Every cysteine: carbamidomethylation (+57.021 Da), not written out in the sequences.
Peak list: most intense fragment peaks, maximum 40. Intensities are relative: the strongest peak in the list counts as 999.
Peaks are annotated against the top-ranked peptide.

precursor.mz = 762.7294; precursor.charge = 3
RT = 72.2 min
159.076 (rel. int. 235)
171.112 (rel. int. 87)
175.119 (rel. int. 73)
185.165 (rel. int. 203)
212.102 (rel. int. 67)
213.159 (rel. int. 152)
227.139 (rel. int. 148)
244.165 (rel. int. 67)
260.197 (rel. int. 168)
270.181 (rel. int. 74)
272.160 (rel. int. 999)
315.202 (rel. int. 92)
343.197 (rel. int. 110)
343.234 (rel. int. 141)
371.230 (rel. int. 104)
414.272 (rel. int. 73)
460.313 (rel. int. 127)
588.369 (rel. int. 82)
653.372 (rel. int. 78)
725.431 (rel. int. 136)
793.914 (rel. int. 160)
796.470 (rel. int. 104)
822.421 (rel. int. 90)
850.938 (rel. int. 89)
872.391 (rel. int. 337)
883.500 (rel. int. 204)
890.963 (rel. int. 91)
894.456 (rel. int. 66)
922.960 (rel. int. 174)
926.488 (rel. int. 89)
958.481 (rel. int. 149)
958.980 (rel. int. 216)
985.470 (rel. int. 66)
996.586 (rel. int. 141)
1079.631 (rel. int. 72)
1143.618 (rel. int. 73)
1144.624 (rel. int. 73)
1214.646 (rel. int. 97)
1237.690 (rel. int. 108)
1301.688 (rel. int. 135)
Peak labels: 159.08 is b(2), 171.11 is int. GL, 185.17 is int. LV-CO, 212.10 is int. GGP, 213.16 is int. LV, 244.17 is a(3), 260.20 is y(2), 270.18 is int. GLV, 272.16 is b(3), 343.23 is a(4), 371.23 is b(4), 460.31 is y(4), 588.37 is y(5), 725.43 is y(6), 793.91 is y(15)^2, 796.47 is y(7), 822.42 is y(16)^2, 850.94 is y(17)^2, 883.50 is y(8), 890.96 is y(19)-CH4SO^2, 894.46 is y(18)^2, 922.96 is y(19)^2, 926.49 is y(20)-CH4SO^2, 958.48 is y(20)^2, 958.98 is y(20)^2 isotope, 996.59 is y(9), 1143.62 is y(10), 1144.62 is y(10) isotope, 1214.65 is y(11), 1237.69 is y(12)-CH4SO, 1301.69 is y(12)
Best hit: TGLVAGSGGPSTSAM(+15.99)LSAHQTVLK
Est. probability: 0.99
Runners-up: -
Modifications: oxidation on M15
Formula: C96H164N28O34S
Mass error: -1.0 ppm
Intensity explained: 82%
Backbone bonds with an ion: 18 of 23
Source protein: 3-oxoacyl-[acyl-carrier-protein] synthase 1 (fabB, Q5LKE1)
Protein positions: 98-121
Organism: Ruegeria pomeroyi
Neutral mass: 2285.166 Da

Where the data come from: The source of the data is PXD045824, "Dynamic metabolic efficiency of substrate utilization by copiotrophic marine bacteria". Species in the dataset: Alteromonas macleodii and Ruegeria pomeroyi DSS-3. Conditions of this sample: strain: DSS-3; material: cells; medium: acetate. Digest: trypsin. Instrument: Orbitrap Fusion.